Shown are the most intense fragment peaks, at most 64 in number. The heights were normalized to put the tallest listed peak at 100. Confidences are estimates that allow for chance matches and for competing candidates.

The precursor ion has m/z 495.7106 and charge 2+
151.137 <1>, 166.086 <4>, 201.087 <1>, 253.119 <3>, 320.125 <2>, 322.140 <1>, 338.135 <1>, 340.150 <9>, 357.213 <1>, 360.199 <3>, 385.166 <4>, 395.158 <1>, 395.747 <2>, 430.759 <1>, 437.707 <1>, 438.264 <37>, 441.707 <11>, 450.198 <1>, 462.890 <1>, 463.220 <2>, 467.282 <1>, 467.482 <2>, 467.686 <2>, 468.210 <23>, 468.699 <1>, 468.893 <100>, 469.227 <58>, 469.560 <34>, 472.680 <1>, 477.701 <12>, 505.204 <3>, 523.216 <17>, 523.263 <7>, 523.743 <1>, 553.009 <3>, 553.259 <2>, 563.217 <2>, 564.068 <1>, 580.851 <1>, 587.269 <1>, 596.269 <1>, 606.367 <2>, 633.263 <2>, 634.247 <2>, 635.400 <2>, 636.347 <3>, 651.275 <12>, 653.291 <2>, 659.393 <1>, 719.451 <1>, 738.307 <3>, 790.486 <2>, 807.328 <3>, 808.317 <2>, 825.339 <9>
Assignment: SSYGQQSSF (confidence 0.99)
Modified residues: none
Chemical formula: C42H59N11O17
Precursor error: -2.4 ppm
Share of listed intensity explained: 25%
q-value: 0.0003
Taxon: Homo sapiens
Measured neutral mass: 989.407 Da
Order not fixed by the main ion series: S1-Y3
Fragment matches:
468.210  y4
523.216  b5
651.275  b6
340.150  y3
825.339  b8
166.086  y1
253.119  y2
738.307  b7
807.328  b8-H2O
505.204  b5-H2O
320.125  b3-H2O
653.291  y6
808.317  b8-NH3
633.263  b6-H2O
634.247  b6-NH3
450.198  y4-H2O
596.269  y5
395.158  b4
322.140  y3-H2O
338.135  b3

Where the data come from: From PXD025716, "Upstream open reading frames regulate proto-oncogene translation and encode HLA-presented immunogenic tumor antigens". The sample was sourced from Homo sapiens. Experimental condition: material: CD34-enriched hematopoietic progenitor cells from mobilized blood; clinical group: benign (no hematological malignancy); extract: HLA class I peptides (W6/32 immunoaffinity); method: nano-LC-MS/MS, Orbitrap Fusion Lumos, CID, positive. Proteolytic digestion was not part of the sample preparation. The fragmentation method was CID.